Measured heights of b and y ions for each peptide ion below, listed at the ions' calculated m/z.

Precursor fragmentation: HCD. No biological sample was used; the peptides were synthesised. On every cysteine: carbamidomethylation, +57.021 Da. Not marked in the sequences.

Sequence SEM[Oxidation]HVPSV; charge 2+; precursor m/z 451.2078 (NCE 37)
118.086	569	y1
205.118	367	y2
217.082	160	b2
302.171	376	y3
364.117	179	b3
501.176	999	b4
600.245	556	b5

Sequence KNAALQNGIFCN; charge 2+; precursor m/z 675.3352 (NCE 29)
133.061	216	y1
243.145	40	b2
293.091	999	y2
314.182	54	b3
370.706	11	b7 2+
385.219	130	b4
399.217	94	b8 2+
440.160	481	y3
455.759	33	b9 2+
498.303	214	b5
529.293	33	b10 2+
553.244	19	y4
626.362	113	b6
724.308	54	y6
740.405	65	b7
797.426	154	b8
852.367	40	y7
910.510	508	b9
965.451	30	y8
1036.488	9	y9
1057.579	323	b10
1107.525	7	y10
1217.609	48	b11

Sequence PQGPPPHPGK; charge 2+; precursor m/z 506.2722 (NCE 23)
204.134	17	y2
226.119	682	b2
283.140	187	b3
301.187	470	y3
356.182	18	b7 2+
365.206	18	y7 2+
393.716	33	y8 2+
433.219	25	b9 2+
457.746	187	y9 2+
535.299	19	y5
632.352	69	y6
711.357	416	b7
729.404	186	y7
786.426	999	y8
914.484	40	y9

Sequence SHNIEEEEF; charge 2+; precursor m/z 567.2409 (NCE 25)
166.086	876	y1
225.098	88	b2
295.129	113	y2
339.141	83	b3
355.659	23	b6 2+
420.180	102	b7 2+
452.225	219	b4
484.701	63	b8 2+
581.268	356	b5
710.310	389	b6
839.353	815	b7
968.396	999	b8

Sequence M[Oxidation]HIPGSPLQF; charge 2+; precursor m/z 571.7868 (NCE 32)
166.086	185	y1
276.634	4	b5 2+
285.102	385	b2
294.145	146	y2
320.150	51	b6 2+
368.676	223	b7 2+
398.186	999	b3
407.229	13	y3
425.218	37	b8 2+
489.247	12	b9 2+
495.238	13	b4
504.282	73	y4
552.260	40	b5
639.292	557	b6
736.345	49	b7
745.388	38	y7
849.429	230	b8
977.487	37	b9

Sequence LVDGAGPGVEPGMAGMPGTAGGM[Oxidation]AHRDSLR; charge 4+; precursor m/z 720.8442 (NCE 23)
175.119	2	y1
213.160	15	b2
328.187	7	b3
375.235	7	y3
385.208	3	b4
456.245	25	b5
481.237	288	y14 3+
513.267	15	b6
524.917	20	y15 3+
529.762	2	y9 2+
543.924	2	y16 3+
558.272	16	y10 2+
567.603	11	y17 3+
593.791	12	y11 2+
610.320	2	b7
611.284	6	y18 3+
630.291	1	y19 3+
644.315	15	y12 2+
662.642	214	y20 3+
667.341	15	b8
672.826	38	y13 2+
705.656	18	y21 3+
721.352	999	y14 2+
766.409	38	b9
786.872	26	y15 2+
790.037	23	y24 3+
809.044	24	y25 3+
815.383	126	y16 2+
832.723	1	y26 3+
850.901	62	y17 2+
851.730	2	y27 3+
890.072	8	y28 3+
895.452	74	b10
916.422	10	y18 2+
944.932	12	y19 2+
993.459	41	y20 2+
1049.526	35	b12
1057.980	5	y21 2+
1180.567	13	b13
1251.604	3	b14
1308.625	53	b15
1439.666	21	b16
1441.696	7	y14

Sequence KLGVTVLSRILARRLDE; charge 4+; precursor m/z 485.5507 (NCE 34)
148.060	43	y1
242.186	24	b2
480.960	8	y12 3+
493.293	5	y8 2+
499.324	9	b5
514.642	57	y13 3+
532.273	7	y4
547.665	41	y14 3+
566.672	955	y15 3+
604.367	999	y16 3+
614.860	8	y10 2+
671.402	19	y11 2+
720.936	17	y12 2+
771.460	50	y13 2+
820.994	8	y14 2+
849.505	29	y15 2+

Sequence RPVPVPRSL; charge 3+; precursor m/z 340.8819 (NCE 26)
132.102	43	y1
225.645	47	b4 2+
236.648	42	y4 2+
254.161	147	b2
353.230	999	b3
375.235	17	y3
450.282	19	b4
472.288	854	y4
549.351	21	b5
571.356	25	y5
668.409	31	y6

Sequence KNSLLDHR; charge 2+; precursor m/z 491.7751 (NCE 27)
175.119	450	y1
312.178	999	y2
427.728	137	y7 2+
540.289	89	y4
671.372	452	b6
740.405	321	y6
854.448	515	y7